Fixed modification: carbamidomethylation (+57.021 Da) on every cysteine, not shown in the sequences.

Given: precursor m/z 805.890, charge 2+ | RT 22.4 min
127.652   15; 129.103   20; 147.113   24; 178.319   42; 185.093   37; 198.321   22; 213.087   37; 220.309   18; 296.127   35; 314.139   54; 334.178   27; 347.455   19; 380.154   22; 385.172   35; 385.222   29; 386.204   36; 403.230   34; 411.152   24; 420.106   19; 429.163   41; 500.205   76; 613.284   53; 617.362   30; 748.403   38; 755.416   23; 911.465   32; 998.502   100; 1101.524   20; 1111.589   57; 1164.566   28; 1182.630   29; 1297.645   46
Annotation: 998.502 y8, 500.205 b5, 1111.589 y9, 314.139 b3, 613.284 b6, 1297.645 y11, 429.163 b4, 748.403 y6, 185.093 a2, 213.087 b2, 386.204 y3-17, 296.127 b3-18, 385.172 internal-PTDA, 403.230 y3, 911.465 y7, 617.362 y5, 385.222 y3-18, 1182.630 y10, 411.152 b4-18, 147.113 y1, 129.103 y1-18
Peptide: DPTDALSYMTIQQK (0.99)
Modified residues: none | Formula: C69H111N17O25S | Protein's organism: Homo sapiens | Neutral mass: 1609.765 Da | Order not shown by the fragments: D1-P2, T10-I11

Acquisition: The biological source of the sample is Homo sapiens. Conditions of this sample: strain: HepG2; material: cell lysate; extract: biotinylated RNA probe streptavidin pull-down; fraction: gel band 04. Protease for the digest: trypsin. Instrument used: Orbitrap Fusion Lumos.